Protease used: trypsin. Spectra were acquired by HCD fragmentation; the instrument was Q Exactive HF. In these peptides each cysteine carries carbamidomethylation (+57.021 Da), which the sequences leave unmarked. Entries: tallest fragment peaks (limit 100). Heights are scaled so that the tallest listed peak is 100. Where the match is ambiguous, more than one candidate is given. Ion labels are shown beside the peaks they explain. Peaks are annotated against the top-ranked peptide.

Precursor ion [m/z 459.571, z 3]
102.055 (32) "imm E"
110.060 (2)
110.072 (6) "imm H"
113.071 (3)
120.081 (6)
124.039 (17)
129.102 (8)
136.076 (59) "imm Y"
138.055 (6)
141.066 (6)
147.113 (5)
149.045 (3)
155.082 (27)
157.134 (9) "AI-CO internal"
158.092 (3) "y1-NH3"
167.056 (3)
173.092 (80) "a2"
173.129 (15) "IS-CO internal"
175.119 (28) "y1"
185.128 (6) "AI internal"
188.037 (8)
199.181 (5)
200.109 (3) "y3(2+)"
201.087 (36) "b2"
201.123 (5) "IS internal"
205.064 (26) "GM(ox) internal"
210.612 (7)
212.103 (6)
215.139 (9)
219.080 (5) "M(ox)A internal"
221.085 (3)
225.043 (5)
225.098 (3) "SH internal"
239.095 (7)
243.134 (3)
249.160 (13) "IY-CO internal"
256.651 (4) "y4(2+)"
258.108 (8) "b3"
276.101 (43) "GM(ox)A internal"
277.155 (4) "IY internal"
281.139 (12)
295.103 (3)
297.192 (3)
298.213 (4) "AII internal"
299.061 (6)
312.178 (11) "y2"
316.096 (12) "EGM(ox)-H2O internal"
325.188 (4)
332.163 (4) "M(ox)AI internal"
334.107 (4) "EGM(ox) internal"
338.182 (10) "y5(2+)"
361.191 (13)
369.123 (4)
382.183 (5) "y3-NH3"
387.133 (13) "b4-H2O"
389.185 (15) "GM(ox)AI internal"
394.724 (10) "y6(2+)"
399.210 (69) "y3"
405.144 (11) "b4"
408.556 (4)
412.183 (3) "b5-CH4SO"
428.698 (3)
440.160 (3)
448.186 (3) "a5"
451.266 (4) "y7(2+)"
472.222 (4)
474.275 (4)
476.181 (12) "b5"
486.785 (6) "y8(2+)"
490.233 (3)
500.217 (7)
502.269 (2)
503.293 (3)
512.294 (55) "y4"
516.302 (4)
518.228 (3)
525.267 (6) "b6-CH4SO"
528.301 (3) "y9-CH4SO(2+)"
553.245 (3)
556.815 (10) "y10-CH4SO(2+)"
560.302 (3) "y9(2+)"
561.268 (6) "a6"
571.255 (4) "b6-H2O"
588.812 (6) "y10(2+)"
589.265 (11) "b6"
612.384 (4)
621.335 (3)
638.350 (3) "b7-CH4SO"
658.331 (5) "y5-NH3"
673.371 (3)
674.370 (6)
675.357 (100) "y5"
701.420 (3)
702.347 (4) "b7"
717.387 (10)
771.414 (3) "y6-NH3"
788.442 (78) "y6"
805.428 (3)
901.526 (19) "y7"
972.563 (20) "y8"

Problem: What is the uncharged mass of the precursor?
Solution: 1375.691 Da; that is (m/z − 1.00728) times 3.

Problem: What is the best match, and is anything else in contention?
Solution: AEGM(ox)AIIYISHR [0.99]

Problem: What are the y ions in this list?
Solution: y1, y2, y3, y4, y5, y6, y7, y8, y9 and y10.

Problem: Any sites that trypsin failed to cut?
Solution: It has none.

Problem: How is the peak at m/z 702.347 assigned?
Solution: The peak at m/z 702.347 belongs to b7, i.e. the first 7 residues (AEGMAII), charge 1+.

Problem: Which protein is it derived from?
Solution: ABC-type transporter, ATPase component: CUT2 family, fructose specific (frcA, Q0K139), residues 211 to 222; number of other genes with the same peptide: 1.